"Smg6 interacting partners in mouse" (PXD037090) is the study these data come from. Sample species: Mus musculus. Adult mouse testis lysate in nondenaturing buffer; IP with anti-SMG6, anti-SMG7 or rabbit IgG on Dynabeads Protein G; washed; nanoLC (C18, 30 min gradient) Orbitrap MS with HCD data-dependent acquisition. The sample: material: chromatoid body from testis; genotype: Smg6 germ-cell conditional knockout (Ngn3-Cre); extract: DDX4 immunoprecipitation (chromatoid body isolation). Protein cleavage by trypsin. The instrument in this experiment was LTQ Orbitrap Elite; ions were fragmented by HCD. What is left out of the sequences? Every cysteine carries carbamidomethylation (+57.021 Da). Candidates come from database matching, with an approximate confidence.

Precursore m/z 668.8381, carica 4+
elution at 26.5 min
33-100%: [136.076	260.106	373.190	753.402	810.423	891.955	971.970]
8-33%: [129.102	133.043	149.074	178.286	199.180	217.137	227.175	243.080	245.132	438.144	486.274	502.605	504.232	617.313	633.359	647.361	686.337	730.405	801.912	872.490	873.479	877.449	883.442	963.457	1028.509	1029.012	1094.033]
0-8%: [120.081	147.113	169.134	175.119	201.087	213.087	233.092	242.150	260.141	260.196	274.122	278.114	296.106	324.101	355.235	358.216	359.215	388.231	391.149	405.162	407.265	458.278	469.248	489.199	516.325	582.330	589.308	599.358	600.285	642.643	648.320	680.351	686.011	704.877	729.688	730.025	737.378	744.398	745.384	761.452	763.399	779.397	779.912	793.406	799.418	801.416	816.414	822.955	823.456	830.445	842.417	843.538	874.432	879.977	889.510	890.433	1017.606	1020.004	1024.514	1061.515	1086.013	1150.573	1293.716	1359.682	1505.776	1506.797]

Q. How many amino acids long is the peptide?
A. It has 21 residues.

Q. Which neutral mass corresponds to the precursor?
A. 2671.323 Da, obtained as 4 × (m/z − 1.00728).

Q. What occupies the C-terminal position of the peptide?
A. That is lysine (K).

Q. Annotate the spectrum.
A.
* 147.113 = y1
* 260.196 = y2
* 407.265 = y3
* 633.359 = y5
* 761.452 = y6
* 889.510 = y7
* 1017.606 = y8
* 1293.716 = y10
* 647.361 = y10²⁺
* 704.877 = y11²⁺
* 753.402 = y12²⁺
* 502.605 = y12³⁺
* 810.423 = y13²⁺
* 891.955 = y14²⁺
* 971.970 = y15²⁺
* 648.320 = y15³⁺
* 1028.509 = y16²⁺
* 686.011 = y16³⁺
* 1094.033 = y17²⁺
* 729.688 = y17³⁺
* 1150.573 = y18²⁺
* 260.106 = b2
* 373.190 = b3
* 486.274 = b4
* 617.313 = b5
* 730.405 = b6
* 890.433 = b7
* 129.102 = y1-H2O
* 260.141 = y4-NH3²⁺
* 872.490 = y7-NH3
* 744.398 = y12-H2O²⁺
* 801.416 = y13-H2O²⁺
* 801.912 = y13-NH3²⁺
* 883.442 = y14-NH3²⁺
* 963.457 = y15-NH3²⁺
* 1020.004 = y16-NH3²⁺
* 243.080 = b2-NH3
* 469.248 = b4-NH3
* 600.285 = b5-NH3
* 458.278 = a4
* 199.180 = internal LI-CO
* 213.087 = internal PD
* 217.137 = internal IM-CO
* 227.175 = internal LI
* 242.150 = internal QL
* 245.132 = internal IM
* 274.122 = internal LC
* 278.114 = internal YN
* 296.106 = internal CY-CO
* 324.101 = internal CY
* 355.235 = internal QLI
* 358.216 = internal LIM
* 405.162 = internal MLC
* 438.144 = internal CYN
* 489.199 = internal PDFE
* 120.081 = immonium F
* 133.043 = immonium C(cam)
* 136.076 = immonium Y
* 730.025 = y17³⁺+i
* 1029.012 = y16²⁺+i

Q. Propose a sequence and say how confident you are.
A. MQLIMLCYNPDFEKQKPEFLK, 0.99

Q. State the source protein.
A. Glutathione S-transferase Mu 1 (Gstm1, P10649), residues 109 to 129.

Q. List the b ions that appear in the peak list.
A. b2, b3, b4, b5, b6 and b7.

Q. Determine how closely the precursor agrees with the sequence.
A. Theoretical m/z 668.8376; mass error +0.8 ppm.